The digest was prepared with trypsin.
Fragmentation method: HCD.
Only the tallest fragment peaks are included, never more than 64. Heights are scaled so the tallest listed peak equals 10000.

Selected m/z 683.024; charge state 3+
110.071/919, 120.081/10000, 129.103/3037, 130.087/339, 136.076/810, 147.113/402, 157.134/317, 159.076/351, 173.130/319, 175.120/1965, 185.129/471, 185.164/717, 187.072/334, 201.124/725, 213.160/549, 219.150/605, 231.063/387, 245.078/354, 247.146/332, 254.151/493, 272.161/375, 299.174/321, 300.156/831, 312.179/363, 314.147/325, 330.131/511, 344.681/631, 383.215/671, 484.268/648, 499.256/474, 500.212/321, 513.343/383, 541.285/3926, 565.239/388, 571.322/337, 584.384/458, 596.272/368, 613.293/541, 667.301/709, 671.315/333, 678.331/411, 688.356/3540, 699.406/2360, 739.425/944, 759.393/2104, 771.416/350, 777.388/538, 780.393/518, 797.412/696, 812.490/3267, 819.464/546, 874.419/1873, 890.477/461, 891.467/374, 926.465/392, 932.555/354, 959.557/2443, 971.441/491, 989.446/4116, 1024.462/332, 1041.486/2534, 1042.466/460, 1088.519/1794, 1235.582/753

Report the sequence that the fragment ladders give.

Precursor m/z 683.024, charge 3+, neutral mass 2046.050 Da.

y ladder, starting at 19.018 for water plus a proton, read from the C-terminus:
y1 175.120: +156.102 = R
y2 312.179: +137.059 = H
y3 383.215: +71.036 = A
y4 484.268: +101.053 = T
y5 541.285: +57.017 = G
y6 688.356: +147.071 = F
y7 759.393: +71.037 = A
y8 874.419: +115.026 = D
y9 989.446: +115.027 = maybe D
y10 1088.519: +99.073 = V
y11 1235.582: +147.063 = F
MH+ minus the last y ion: 811.48 = a stretch of undetermined residues

b ions: N-terminus first, starting mass one proton (1.007):
b? 513.343: +512.336 = a stretch of undetermined residues
b? 584.384: +71.041 = A
b? 699.406: +115.022 = D
b? 812.490: +113.084 = L/I
b? 959.557: +147.067 = F

From these steps alone: (512.336 Da)ADLFV(115.027 Da)DAFGTAHR. L = Leu or Ile.

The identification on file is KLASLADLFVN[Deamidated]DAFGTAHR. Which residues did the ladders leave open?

KLASL accounts for the 512.336 gap (calc. 512.332).
N[Deamidated] accounts for the 115.027 gap (calc. 115.027).
The whole peptide comes to 2046.053 Da, against 2046.050 measured.

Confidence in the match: 0.99
Assignments:
| m/z | ion |
|---|---|
| 110.071 | immonium H |
| 120.081 | immonium F |
| 157.134 | int. LA-CO |
| 159.076 | int. AS |
| 173.130 | int. SL-CO |
| 175.120 | y1 |
| 185.129 | int. LA |
| 187.072 | int. AD |
| 201.124 | int. SL |
| 219.150 | int. FV-CO |
| 231.063 | int. N[Deamidated]D |
| 247.146 | int. FV |
| 254.151 | int. LAS-H2O |
| 272.161 | int. LAS |
| 300.156 | int. LAD |
| 312.179 | y2 |
| 330.131 | int. VN[Deamidated]D |
| 344.681 | y6 2+ |
| 383.215 | y3 |
| 484.268 | y4 |
| 513.343 | b5 |
| 541.285 | y5 |
| 584.384 | b6 |
| 688.356 | y6 |
| 699.406 | b7 |
| 759.393 | y7 |
| 812.490 | b8 |
| 874.419 | y8 |
| 959.557 | b9 |
| 971.441 | y9-H2O |
| 989.446 | y9 |
| 1088.519 | y10 |
| 1235.582 | y11 |